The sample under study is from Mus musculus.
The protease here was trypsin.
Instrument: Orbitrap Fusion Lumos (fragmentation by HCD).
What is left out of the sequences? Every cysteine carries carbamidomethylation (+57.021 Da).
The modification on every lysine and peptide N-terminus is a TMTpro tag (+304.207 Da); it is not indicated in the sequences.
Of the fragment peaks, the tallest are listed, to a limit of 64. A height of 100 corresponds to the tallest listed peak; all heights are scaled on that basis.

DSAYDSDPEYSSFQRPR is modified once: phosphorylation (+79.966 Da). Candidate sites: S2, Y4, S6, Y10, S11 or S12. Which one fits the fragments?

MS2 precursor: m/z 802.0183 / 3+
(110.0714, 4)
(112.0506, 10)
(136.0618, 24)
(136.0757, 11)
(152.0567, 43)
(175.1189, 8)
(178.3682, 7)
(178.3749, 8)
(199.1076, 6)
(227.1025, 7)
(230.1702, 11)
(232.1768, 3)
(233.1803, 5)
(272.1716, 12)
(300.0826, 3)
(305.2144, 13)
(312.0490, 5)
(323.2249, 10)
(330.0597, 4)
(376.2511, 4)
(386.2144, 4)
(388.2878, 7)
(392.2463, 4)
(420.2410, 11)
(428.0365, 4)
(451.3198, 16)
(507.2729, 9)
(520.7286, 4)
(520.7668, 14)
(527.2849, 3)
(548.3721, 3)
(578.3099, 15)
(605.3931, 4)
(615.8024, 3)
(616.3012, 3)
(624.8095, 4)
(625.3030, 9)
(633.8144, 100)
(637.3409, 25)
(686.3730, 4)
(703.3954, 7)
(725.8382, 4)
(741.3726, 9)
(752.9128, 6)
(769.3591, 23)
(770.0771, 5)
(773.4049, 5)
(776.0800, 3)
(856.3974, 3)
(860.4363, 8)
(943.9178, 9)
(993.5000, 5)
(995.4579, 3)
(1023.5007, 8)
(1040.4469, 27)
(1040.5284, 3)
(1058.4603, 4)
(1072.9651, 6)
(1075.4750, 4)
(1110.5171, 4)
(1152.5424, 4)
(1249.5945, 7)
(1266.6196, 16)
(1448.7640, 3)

The site is S6: DSAYDS(+79.97)DPEYSSFQRPR. Judged by b4 at 741.3726 and b5 at 856.3974, the fit is to S6 and not to Y4. Modification at S6 explains b2 at 507.2729, b3 at 578.3099 and b4 at 741.3726; modification at S2 does not. S6 fits y8++ at 520.7668, y10++ at 633.8144 and y10 at 1266.6196; the alternative, Y10, fails to.

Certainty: 99%
Peak labels: y10++ = 633.8144, b7-H3PO4 = 1040.4469, precursor-H3PO4+++ = 769.3591, y10 = 1266.6196, b3 = 578.3099, y8++ = 520.7668, intact tag = 305.2144, y2 = 272.1716, imm(Y) = 136.0757, b1 = 420.2410, b4 = 741.3726, y10-NH3++ = 625.3030, y16-H3PO4++ = 943.9178, b2 = 507.2729, y1 = 175.1189, y7-NH3 = 860.4363, y8-NH3 = 1023.5007, y5 = 703.3954, PE internal = 227.1025, y10-NH3 = 1249.5945, PE-CO internal = 199.1076, y6-NH3 = 773.4049, a1 = 392.2463, y12-H3PO4++ = 725.8382, y5-NH3 = 686.3730, y10-H2O++ = 624.8095, y9-NH3 = 1152.5424, b5 = 856.3974, y8 = 1040.5284